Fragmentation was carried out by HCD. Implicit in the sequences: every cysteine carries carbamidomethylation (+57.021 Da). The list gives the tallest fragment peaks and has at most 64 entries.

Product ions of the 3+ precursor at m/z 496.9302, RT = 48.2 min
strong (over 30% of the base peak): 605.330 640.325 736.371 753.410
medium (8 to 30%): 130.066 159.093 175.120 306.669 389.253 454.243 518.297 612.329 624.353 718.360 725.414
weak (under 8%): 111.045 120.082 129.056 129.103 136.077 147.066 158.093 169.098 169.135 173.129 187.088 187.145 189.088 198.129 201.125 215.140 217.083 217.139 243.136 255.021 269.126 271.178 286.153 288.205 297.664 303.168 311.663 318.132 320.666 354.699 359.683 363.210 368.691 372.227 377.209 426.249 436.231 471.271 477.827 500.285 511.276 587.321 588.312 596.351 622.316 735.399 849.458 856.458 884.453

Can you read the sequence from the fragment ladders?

The precursor, m/z 496.9302 with charge state 3+, has neutral mass 1487.769 Da.

y ladder as read from the C-terminus, with water plus a proton (19.018) as the base:
y1 175.120: +156.102 = R
y2 288.205: +113.085 = L/I
y3 389.253: +101.048 = T
y4 518.297: +129.044 = E
y5 605.330: +87.033 = S
y6 736.371: +131.041 = M
y7 849.458: +113.087 = L/I
Final y -> MH+: 639.32 = a gap of unknown composition

b series, read from the N-terminus, starting from a proton (1.007):
b2 286.153: +285.146 = a gap that fits E + R, or V + W (order open)
b4 454.243: +168.090 = a gap that fits A + P (order open)
b5 640.325: +186.082 = W
b6 753.410: +113.085 = L/I
b7 884.453: +131.043 = M

The steps fix <285.146><168.090>WLMSETLR, where a mass stands for residues that they leave open. Leu and Ile weigh the same, so both are written L.

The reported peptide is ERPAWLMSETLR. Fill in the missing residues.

- ER: calculated 285.144, observed 285.146
- PA: calculated 168.090, observed 168.090
Whole peptide: calculated 1487.755 Da, measured 1487.769.

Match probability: 0.99
Peak labels:
ion	m/z
y1-NH3	158.093
imm. W	159.093
int(PA)	169.098
y1	175.120
int(TL-CO)	187.145
int(SE-CO)	189.088
int(TL)	215.140
int(SE)	217.083
b2-NH3	269.126
y2-NH3	271.178
b2	286.153
y2	288.205
y5 2+	303.168
b5-H2O 2+	311.663
int(SET)	318.132
b5 2+	320.666
y6-H2O 2+	359.683
y6 2+	368.691
y3-NH3	372.227
b6 2+	377.209
y3	389.253
a4	426.249
b4-H2O	436.231
b4	454.243
y4-H2O	500.285
y4	518.297
y5-H2O	587.321
y5	605.330
a5	612.329
b5-H2O	622.316
b5	640.325
y6-H2O	718.360
a6	725.414
b6-H2O	735.399
y6	736.371
b6	753.410
y7	849.458
a7	856.458
b7	884.453